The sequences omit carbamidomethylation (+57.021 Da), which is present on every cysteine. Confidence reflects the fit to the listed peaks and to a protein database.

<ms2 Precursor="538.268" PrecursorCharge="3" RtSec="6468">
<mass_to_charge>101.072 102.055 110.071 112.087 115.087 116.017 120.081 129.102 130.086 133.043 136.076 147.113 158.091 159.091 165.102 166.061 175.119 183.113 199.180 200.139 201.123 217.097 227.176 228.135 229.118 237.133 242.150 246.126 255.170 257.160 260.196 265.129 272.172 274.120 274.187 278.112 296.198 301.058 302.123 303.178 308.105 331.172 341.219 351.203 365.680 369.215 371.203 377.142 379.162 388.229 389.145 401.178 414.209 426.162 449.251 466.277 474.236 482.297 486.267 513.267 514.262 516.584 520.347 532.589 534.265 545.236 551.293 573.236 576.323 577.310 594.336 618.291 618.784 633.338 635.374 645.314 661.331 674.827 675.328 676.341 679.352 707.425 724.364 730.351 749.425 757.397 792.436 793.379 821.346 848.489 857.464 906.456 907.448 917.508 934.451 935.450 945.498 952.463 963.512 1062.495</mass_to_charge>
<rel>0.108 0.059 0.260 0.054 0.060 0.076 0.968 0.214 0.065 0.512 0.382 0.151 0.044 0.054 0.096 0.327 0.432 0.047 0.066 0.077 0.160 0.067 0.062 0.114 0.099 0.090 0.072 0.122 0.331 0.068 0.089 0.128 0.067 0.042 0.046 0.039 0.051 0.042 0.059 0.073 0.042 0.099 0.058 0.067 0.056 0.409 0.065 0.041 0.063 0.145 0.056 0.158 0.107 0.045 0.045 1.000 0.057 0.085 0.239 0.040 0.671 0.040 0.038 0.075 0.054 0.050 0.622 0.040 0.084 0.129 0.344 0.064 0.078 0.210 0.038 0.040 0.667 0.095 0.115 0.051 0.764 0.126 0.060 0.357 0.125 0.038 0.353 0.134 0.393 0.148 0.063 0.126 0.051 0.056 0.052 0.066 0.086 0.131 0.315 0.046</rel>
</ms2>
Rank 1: [Formyl]-RESIFCIQYNVR [65%] or RES[Formyl]IFCIQYNVR [20%]
Neutral mass: 1611.782 Da
Fragment ions, assuming the first: 101.07 is immonium Q, 102.06 is immonium E, 112.09 is immonium R-NH3, 120.08 is immonium F, 133.04 is immonium C(cam), 136.08 is immonium Y, 158.09 is y1-NH3, 175.12 is y1, 183.11 is internal-SI-H2O, 201.12 is internal-SI, 242.15 is internal-IQ, 246.13 is internal-CI-CO, 257.16 is y2-NH3, 274.12 is internal-CI, 274.19 is y2, 278.11 is internal-YN, 308.11 is internal-FC, 331.17 is b5 2+, 371.20 is y3-NH3, 388.23 is y3, 401.18 is b3, 486.27 is a4, 514.26 is b4, 532.59 is parent-NH3 3+, 534.27 is y4-NH3, 551.29 is y4, 633.34 is a5, 661.33 is b5, 679.35 is y5, 792.44 is y6, 934.45 is b7, 952.46 is y7, 1062.50 is b8

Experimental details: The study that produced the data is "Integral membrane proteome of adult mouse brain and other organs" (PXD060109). The biological source of the sample is Mus musculus. Experimental condition: genotype: wild type; material: skeletal muscle; extract: integral membrane fraction (carbonate-extracted); time: adult. Digestion enzyme: trypsin.